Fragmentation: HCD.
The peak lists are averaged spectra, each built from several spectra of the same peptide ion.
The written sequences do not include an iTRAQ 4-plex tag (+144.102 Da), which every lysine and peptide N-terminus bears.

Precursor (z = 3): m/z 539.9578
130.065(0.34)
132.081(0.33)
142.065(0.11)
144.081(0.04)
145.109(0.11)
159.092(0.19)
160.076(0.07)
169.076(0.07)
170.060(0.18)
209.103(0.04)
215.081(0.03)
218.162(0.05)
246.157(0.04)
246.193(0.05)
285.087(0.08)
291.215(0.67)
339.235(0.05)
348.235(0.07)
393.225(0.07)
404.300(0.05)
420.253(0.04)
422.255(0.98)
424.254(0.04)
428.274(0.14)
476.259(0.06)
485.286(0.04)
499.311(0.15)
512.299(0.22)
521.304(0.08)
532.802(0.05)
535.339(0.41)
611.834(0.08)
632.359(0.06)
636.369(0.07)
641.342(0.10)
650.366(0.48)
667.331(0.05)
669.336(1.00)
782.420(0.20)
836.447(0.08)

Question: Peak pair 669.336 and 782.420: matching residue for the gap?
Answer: The gap amounts to 113.084; the matching residue is leucine or isoleucine (L/I) at residue mass 113.084.

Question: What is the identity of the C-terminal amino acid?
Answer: K, that is, lysine.

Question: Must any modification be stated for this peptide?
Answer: No modifications to list.

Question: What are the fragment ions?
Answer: 291.22 -> y1; 422.26 -> y2; 535.34 -> y3; 650.37 -> y4; 836.45 -> y5; 246.16 -> b1; 393.23 -> b2; 669.34 -> b4; 782.42 -> b5; 632.36 -> y4-H2O; 218.16 -> a1; 512.30 -> a3; 641.34 -> a4; 159.09 -> imm. W; 145.11 -> intact tag

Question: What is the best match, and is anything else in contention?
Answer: TFFEIWDIMK
Confidence in the match: 99%

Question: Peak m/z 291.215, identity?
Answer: m/z 291.215, ion y1, the last residue (K), charge 1+.

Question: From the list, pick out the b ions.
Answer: b1, b2, b4 and b5.